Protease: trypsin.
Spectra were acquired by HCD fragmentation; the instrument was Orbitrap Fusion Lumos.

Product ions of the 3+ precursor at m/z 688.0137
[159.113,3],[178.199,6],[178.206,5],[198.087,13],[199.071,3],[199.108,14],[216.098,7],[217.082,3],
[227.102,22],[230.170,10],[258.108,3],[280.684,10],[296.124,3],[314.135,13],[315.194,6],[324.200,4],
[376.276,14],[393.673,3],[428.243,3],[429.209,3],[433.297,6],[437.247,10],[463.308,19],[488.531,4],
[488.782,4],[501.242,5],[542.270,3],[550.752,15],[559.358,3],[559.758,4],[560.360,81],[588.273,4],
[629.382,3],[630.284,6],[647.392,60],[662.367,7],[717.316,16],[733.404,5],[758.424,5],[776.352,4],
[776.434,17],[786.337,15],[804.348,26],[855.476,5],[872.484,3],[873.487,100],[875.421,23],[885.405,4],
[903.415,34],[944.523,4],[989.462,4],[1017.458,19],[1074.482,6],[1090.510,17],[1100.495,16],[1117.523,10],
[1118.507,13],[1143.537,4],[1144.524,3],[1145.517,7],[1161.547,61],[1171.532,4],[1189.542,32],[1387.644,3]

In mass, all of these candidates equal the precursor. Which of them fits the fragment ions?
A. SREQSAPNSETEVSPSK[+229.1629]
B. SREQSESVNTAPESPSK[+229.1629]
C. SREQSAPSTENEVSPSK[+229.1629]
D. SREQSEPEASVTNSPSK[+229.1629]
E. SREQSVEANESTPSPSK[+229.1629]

The answer is B.

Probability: 98%
What each peak is: 376.276 is y1+ +K[+229.1629], 463.308 is y2+ +S, 560.360 is y3+ +P, 280.684 is y3++, 647.392 is y4+ +S, 324.200 is y4++, 776.434 is y5+ +E, 873.487 is y6+ +P, 437.247 is y6++, 944.523 is y7+ +A, 501.242 is b4+, 588.273 is b5+ +S, 717.316 is b6+ +E, 804.348 is b7+ +S, 903.415 is b8+ +V, 1017.458 is b9+ +N, 1118.507 is b10+ +T, 559.758 is b10++, 1189.542 is b11+ +A, 629.382 is y4-H2O+, 315.194 is y4-H2O++, 758.424 is y5-H2O+, 855.476 is y6-H2O+, 428.243 is y6-H2O++, 786.337 is b7-H2O+, 393.673 is b7-H2O++, 885.405 is b8-H2O+, 1100.495 is b10-H2O+, 550.752 is b10-H2O++, 1171.532 is b11-H2O+, 776.352 is a7+, 875.421 is a8+, 989.462 is a9+, 1090.510 is a10+, 1161.547 is a11+, 198.087 is QS-H2O internal, 199.071 is SE-H2O internal, 199.108 is PE-CO internal, 216.098 is QS internal, 217.082 is SE internal, 227.102 is PE internal, 258.108 is EQ internal, 296.124 is PES-H2O internal, 314.135 is PES internal, 230.170 is intact tag